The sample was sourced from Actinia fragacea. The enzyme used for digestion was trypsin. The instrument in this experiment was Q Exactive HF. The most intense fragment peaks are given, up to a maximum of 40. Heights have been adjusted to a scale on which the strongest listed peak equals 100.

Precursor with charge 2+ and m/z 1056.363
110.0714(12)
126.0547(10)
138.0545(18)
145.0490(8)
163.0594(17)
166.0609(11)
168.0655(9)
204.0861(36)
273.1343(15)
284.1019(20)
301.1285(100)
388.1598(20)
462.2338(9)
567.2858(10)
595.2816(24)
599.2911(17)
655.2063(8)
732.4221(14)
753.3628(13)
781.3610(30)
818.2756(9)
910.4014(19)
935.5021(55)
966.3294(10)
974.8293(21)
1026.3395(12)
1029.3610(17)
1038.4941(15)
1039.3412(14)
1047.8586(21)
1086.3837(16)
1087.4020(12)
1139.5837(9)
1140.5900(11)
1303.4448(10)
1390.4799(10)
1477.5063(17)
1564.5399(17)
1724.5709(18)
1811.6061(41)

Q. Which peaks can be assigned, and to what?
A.
110.0714,imm. H
273.1343,a2
301.1285,b2
388.1598,b3
655.2063,y4
818.2756,y5
966.3294,y16-NH3++
974.8293,y16++
1026.3395,b9
1029.3610,y7
1047.8586,precursor-NH3++
1086.3837,y8
1477.5063,y12
1564.5399,y13
1724.5709,y14
1811.6061,y15

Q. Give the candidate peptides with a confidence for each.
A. YHSC[Carbamidomethyl]SGSSC[Carbamidomethyl]GPNYC[Carbamidomethyl]C[Carbamidomethyl]C[Carbamidomethyl]R 0.99

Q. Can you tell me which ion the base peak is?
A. You are looking at b2 at m/z 301.1285, which corresponds to the first 2 residues (YH), charge 1+.

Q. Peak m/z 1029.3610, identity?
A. The identity of the m/z 1029.3610 peak is y7: the last 7 residues (PNYCCCR), charge 1+.

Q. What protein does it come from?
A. Uncharacterized protein LOC116305687 (LOC116305687, A0A6P8IWL1, Actinia tenebrosa), residues 140 to 156.

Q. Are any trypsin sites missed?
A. No missed cleavages.